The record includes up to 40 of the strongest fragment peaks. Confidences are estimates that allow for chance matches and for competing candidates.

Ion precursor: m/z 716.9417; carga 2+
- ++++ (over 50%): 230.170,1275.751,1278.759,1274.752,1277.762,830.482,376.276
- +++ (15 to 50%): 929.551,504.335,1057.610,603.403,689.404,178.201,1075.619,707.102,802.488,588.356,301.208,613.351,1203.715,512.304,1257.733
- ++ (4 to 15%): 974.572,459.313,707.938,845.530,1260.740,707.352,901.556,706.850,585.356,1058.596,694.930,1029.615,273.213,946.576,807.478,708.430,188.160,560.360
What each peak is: 230.170 intact tag | 830.482 b5 | 376.276 y1 | 929.551 b6 | 504.335 y2 | 1057.610 b7 | 603.403 y3 | 1075.619 y7 | 802.488 a5 | 588.356 b3 | 974.572 y6 | 459.313 b2 | 707.938 parent-H2O++ | 845.530 y5 | 901.556 a6 | 1058.596 y7-NH3 | 1029.615 a7 | 708.430 parent-NH3++ | 560.360 a3
Sequence: K(tmt)TEEIVQK(tmt), favoured, 80% / (tmt)-KTEEIVQK(tmt), outside chance, 5%
Organism: Mus musculus

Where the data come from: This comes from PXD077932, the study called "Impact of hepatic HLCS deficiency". Taxon: Mus musculus. The sample: run type: fraction series; material: liver; genotype: Hlcs floxed; time: 24 h fasted; tmt mix: eGFP-injected control and iCre-injected Hlcs liver knockout; fraction: 16. The proteins were cleaved with trypsin. Recorded with HCD fragmentation (instrument: Orbitrap Fusion Lumos).